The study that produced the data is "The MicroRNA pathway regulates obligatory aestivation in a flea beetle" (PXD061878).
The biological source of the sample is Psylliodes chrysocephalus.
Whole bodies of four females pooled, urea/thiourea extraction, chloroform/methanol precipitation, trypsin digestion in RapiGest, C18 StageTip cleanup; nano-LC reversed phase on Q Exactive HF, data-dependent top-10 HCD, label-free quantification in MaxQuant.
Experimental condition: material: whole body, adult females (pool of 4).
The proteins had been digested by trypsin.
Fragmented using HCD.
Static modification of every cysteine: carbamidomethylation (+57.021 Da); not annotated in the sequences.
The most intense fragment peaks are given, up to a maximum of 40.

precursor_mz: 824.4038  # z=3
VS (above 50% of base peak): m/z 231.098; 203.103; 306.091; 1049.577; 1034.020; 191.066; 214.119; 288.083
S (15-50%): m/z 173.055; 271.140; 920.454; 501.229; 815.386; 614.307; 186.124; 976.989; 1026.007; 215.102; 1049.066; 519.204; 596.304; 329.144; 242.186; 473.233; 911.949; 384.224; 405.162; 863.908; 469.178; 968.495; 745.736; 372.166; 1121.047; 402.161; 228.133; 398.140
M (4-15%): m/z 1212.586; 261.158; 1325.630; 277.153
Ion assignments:
y_2 +GD: 191.066
y_3 +D: 306.091
y_4 +V: 405.162
y_5 +N: 519.204
y_21²⁺: 1121.047
b_2 +TE: 231.098
b_4 +NG: 402.161
b_5 +V: 501.229
b_6 +L: 614.307
b_16²⁺: 863.908
b_17²⁺ +L: 920.454
b_18²⁺ +L: 976.989
b_19²⁺ +N: 1034.020
y_2-H2O: 173.055
y_3-H2O: 288.083
b_6-H2O: 596.304
b_17-NH3²⁺: 911.949
b_18-NH3²⁺: 968.495
a_2: 203.103
a_5: 473.233
internal-NV-CO: 186.124
internal-NV: 214.119
internal-VD: 215.102
internal-LN: 228.133
internal-LK: 242.186
internal-NGV: 271.140
internal-NVD: 329.144
internal-NGVL: 384.224
First choice: TENGVLKPGTDKENDQLLNVDGD
Estimated confidence: 0.90
Lower-ranked matches: none in contention
PTMs: none; Molecular formula: C102H167N29O42; Calculated mass: 2470.1823 Da; Matched intensity: 78%; Bonds covered: 10 of 22; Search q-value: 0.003; Organism: Psylliodes chrysocephalus; Neutral mass: 2470.190 Da; Specificity: one end was not made by the enzyme